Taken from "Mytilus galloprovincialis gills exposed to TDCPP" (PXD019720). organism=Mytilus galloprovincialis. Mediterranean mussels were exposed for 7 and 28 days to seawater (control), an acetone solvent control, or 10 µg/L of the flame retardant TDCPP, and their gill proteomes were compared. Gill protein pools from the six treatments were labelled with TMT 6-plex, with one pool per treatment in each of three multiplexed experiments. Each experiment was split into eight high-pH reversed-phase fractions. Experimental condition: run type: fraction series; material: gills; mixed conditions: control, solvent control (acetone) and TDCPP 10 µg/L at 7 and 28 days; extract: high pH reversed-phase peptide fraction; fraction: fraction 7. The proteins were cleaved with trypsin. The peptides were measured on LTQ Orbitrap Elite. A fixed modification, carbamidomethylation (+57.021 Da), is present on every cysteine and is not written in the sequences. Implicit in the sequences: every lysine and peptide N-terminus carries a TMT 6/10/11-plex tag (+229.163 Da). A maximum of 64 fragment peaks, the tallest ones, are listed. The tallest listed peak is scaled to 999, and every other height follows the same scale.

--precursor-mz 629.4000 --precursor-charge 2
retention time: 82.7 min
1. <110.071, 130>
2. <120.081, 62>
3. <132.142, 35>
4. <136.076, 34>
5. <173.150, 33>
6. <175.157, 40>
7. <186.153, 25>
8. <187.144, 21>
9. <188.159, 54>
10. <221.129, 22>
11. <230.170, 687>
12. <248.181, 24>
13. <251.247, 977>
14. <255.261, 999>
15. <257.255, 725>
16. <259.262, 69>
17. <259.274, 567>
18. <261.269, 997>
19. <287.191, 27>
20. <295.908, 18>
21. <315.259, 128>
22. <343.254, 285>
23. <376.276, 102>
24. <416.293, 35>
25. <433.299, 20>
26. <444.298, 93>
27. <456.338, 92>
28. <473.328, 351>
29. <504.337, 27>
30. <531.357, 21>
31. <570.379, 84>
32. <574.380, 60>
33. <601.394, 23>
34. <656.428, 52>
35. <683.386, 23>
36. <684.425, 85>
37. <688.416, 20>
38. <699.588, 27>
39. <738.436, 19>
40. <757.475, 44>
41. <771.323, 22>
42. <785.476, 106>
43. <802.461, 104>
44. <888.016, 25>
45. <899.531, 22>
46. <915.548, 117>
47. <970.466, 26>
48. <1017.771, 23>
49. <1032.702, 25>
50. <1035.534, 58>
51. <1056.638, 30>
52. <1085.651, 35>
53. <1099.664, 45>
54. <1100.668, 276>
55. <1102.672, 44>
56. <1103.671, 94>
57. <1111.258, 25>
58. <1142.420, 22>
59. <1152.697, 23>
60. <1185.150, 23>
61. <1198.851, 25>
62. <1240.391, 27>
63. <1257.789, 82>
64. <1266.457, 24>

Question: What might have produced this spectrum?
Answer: LINNTPK
ID confidence: 0.99

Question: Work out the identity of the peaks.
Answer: [(376.28, "y1"), (473.33, "y2"), (574.38, "y3"), (688.42, "y4"), (802.46, "y5"), (915.55, "y6"), (343.25, "b1"), (456.34, "b2"), (570.38, "b3"), (684.43, "b4"), (785.48, "b5"), (315.26, "a1"), (656.43, "a4"), (757.48, "a5"), (1257.79, "precursor"), (230.17, "intact tag")]

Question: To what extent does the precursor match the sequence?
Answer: -0.3 ppm, based on a calculated m/z of 629.4002.

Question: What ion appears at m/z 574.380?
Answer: The peak at m/z 574.380 belongs to y3, i.e. the last 3 residues (TPK), charge 1+.

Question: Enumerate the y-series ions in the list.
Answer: y1, y2, y3, y4, y5 and y6.